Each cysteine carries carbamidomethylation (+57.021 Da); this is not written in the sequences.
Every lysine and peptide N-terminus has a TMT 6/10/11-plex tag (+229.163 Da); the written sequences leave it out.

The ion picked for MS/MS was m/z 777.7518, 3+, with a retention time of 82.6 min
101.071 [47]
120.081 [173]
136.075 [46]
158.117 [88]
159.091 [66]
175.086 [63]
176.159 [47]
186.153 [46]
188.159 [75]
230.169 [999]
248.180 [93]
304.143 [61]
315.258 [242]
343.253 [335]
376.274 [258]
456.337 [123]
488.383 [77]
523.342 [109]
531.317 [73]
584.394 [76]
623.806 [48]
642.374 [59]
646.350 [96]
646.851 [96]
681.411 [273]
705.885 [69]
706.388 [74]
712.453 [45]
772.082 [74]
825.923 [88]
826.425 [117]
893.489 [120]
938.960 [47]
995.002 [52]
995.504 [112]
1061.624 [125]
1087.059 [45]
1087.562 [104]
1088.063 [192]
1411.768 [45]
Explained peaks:
  376.274 y1 +K
  995.002 y15^2
  343.253 b1 +I
  456.337 b2 +I
  584.394 b3 +Q
  712.453 b4 +Q
  623.806 y8-H2O^2
  315.258 a1
  772.082 prec-NH3^3
  101.071 imm Q
  120.081 imm F
  136.075 imm Y
  159.091 imm W
  230.169 tag ion
  995.504 y15^2 isotope
ID: IIQQAGQVWFPDSAYK and a sodium ion in place of a proton (+21.982 Da), position not fixed by the fragments
Match probability: 40%
Other candidates: anything else [60%]

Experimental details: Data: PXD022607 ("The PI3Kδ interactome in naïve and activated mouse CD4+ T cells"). Species of origin: Mus musculus. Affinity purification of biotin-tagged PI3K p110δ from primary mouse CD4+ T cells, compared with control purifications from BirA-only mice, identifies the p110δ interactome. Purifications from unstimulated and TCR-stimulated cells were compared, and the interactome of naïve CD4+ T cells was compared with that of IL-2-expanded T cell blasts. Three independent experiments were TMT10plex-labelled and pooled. Sample conditions: material: CD4+ T cell blasts; extract: streptavidin affinity purification; mixed: p110δ-AviTag vs control pull-down, unstimulated vs TCR-stimulated. The digestion used trypsin. Precursors were fragmented using HCD; instrument: Q Exactive Plus.